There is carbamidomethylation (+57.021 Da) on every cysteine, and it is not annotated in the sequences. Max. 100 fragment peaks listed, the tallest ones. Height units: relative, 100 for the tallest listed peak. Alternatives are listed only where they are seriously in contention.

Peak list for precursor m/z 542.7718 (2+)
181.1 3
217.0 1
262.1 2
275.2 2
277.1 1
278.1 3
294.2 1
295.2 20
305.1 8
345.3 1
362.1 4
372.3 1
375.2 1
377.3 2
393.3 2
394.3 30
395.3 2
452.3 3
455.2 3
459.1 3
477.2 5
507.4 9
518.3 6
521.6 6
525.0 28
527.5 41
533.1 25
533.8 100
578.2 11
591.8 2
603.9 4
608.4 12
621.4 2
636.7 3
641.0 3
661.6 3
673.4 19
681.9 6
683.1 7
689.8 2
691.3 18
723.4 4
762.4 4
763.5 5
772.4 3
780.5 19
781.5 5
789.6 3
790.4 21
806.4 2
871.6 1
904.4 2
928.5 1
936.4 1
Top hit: YIETDPANR(+6)
Reliability: 50%
Alternative assignments: M(ox)FDRNTKR isolated at M+1 (confidence 10%); anything else (confidence 40%)
Peak annotations (first sequence): y_1+ = 181.1; y_2-NH3+ = 278.1; y_2+ = 295.2; b_4+ = 507.4; p-H2O++ = 533.8; y_5+ = 578.2; a_6+ = 691.3; a_7+ = 762.4; b_7-H2O+ = 772.4; b_7+ = 790.4

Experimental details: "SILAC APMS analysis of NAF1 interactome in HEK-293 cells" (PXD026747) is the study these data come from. The biological source of the sample is Homo sapiens. Recorded for this sample: strain: Flp-In T-REx 293; material: cells; time: 3 h induction. The digesting enzyme was trypsin. Measured on LTQ Orbitrap Elite. Expect fragment mass errors of up to 0.5 m/z.